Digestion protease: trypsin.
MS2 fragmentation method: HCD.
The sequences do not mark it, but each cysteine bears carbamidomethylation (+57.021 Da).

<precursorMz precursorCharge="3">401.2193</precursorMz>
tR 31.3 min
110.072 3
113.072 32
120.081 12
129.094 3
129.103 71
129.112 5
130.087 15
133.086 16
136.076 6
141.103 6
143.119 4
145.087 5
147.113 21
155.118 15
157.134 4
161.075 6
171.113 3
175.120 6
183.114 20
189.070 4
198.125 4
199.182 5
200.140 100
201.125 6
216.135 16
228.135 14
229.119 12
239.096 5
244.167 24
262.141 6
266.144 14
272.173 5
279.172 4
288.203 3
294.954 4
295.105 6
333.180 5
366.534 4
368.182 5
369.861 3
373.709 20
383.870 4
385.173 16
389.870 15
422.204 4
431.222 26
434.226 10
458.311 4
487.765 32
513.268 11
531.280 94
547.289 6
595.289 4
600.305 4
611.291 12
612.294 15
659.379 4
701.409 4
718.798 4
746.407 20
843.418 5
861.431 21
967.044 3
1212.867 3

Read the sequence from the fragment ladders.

Neutral mass 1200.636 Da (precursor m/z 401.2193, 3+).

y series, read from the C-terminus, starting from water plus a proton (19.018):
y1 147.113: +128.095 = K
y2 262.141: +115.028 = maybe D
y3 333.180: +71.039 = A
y4 434.226: +101.046 = T
y5 531.280: +97.054 = P
y6 659.379: +128.099 = K
y7 746.407: +87.028 = S
y8 861.431: +115.024 = D
Last y -> MH+ (whole peptide): 340.21 = a stretch of undetermined residues

These steps get as far as [340.21 Da]DSKPTA[115.028 Da]K, leaving the gaps open.

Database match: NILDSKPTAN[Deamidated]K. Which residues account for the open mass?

340.21: NIL, 340.211 by calculation
115.028: N[Deamidated], 115.027 by calculation
Whole peptide: calculated 1200.635 Da, measured 1200.636.

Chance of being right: 0.99
Peak annotations: 147.113 y1+, 262.141 y2+, 333.180 y3+, 434.226 y4+, 531.280 y5+, 266.144 y5++, 659.379 y6+, 746.407 y7+, 373.709 y7++, 861.431 y8+, 431.222 y8++, 487.765 y9++, 228.135 b2+, 129.103 y1-H2O+, 130.087 y1-NH3+, 513.268 y5-H2O+, 843.418 y8-H2O+, 200.140 a2+, 198.125 SK-H2O internal, 201.125 LD-CO internal, 216.135 SK internal, 229.119 LD internal, 385.173 PTAN[Deamidated] internal